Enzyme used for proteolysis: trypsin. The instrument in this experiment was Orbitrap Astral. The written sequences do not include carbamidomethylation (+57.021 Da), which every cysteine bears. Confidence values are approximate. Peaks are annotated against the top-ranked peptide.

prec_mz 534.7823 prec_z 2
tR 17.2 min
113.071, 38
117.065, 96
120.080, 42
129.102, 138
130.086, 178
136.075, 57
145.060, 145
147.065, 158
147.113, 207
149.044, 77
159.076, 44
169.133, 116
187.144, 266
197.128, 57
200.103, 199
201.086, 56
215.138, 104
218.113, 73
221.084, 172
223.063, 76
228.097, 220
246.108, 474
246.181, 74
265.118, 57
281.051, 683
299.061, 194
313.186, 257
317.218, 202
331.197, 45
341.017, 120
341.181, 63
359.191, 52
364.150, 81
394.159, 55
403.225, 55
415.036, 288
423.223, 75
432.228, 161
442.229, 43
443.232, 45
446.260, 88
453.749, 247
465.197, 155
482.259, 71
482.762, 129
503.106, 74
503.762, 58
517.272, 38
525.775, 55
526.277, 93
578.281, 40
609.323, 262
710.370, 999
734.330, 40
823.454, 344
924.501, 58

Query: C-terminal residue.
Lysine (K)

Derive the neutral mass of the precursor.
1067.550 Da, from (m/z − 1.00728) × 2.

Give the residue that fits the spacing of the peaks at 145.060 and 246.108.
The two peaks differ by 101.048; this matches threonine (T), residue mass 101.048.

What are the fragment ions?
147.113 → y1
246.181 → y2
317.218 → y3
446.260 → y4
609.323 → y5
710.370 → y6
823.454 → y7
924.501 → y8
145.060 → b2
246.108 → b3
359.191 → b4
129.102 → y1-18
130.086 → y1-17
403.225 → y7-18^2+
453.749 → y8-18^2+
482.259 → y9-18^2+
228.097 → b3-18
341.181 → b4-18
442.229 → b5-18
734.330 → b7-18
117.065 → a2
218.113 → a3
331.197 → a4
525.775 → precursor-18^2+
159.076 → int GT
187.144 → int TL-28
197.128 → int TL-18
201.086 → int EA
215.138 → int TL
265.118 → int TY
364.150 → int YEA
394.159 → int TYE
465.197 → int TYEA
136.075 → Imm-Y

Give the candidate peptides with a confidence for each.
1. SGTLTYEAVK, confident, 99%